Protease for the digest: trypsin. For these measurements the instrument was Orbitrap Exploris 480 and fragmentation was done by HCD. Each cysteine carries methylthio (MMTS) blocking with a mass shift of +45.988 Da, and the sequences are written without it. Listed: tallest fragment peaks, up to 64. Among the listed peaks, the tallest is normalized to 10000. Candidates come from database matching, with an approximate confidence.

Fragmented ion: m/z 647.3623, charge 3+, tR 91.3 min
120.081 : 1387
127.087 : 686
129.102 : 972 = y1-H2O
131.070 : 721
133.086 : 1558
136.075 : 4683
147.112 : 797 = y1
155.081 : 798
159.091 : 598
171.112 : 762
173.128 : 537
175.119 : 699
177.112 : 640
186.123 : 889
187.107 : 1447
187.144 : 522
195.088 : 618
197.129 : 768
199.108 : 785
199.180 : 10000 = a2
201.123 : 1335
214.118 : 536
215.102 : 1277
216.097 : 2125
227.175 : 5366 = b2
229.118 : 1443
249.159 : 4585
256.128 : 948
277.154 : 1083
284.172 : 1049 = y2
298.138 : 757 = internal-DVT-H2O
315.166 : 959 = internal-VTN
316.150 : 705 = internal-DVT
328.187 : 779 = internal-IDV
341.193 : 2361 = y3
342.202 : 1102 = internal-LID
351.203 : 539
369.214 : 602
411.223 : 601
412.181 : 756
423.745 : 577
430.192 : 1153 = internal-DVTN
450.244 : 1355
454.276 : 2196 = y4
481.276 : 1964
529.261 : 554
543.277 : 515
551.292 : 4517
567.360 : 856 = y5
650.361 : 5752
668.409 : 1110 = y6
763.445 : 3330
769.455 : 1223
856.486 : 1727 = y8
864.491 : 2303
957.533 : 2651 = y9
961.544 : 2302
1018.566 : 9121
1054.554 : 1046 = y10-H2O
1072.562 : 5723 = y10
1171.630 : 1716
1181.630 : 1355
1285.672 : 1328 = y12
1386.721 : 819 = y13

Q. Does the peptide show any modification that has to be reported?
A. No modifications to list.

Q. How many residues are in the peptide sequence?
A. 18 residues.

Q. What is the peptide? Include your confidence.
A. ILIDVTNVDTSTTILGHK, probability 99%
Looks chimeric with: LYGPTLVTGFAR/2 at m/z 647.86, with y1 175.119 | b2 277.154 | y4 450.244 | y5 551.292 | y6 650.361 | y7 763.445 | y8 864.491 | y9 961.544 | y10 1018.566 | y11 1181.630